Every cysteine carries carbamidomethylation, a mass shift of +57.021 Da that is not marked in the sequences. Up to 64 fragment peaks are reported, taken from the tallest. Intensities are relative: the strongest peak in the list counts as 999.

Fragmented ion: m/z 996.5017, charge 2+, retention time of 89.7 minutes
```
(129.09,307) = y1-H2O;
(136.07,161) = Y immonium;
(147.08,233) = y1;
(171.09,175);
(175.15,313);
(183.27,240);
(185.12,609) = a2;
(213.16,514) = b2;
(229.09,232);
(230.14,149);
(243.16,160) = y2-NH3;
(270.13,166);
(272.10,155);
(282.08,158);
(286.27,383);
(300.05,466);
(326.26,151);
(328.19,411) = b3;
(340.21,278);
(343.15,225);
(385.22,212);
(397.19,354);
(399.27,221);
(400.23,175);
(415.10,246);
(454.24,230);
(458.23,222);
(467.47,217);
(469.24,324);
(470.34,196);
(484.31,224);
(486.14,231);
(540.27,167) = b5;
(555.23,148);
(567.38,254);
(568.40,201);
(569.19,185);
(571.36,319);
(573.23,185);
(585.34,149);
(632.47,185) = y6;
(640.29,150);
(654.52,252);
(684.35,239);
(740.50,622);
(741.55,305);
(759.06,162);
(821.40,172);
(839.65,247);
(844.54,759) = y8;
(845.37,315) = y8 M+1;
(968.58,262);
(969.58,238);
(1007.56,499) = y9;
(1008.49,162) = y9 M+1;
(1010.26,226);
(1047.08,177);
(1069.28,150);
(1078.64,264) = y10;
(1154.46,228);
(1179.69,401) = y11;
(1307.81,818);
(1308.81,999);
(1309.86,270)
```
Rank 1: VIDPDSWTAYPDTATVLK
Confidence: confident, 99%
Chemical formula: C91H138N20O30
Mass error: +0.0 ppm
Explained intensity: 29%
Bond coverage: 9 of 17
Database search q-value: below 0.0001

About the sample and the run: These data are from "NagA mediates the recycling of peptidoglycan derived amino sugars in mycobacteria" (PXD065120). The biological material was derived from Mycolicibacterium smegmatis. Recorded for this sample: material: whole cells; medium: Middlebrook 7H9; time: mid-exponential phase (OD600 0.8); genotype: wild type. For digestion, trypsin was used. The instrument in this experiment was Orbitrap Fusion. Expect fragment mass errors of up to 0.5 m/z.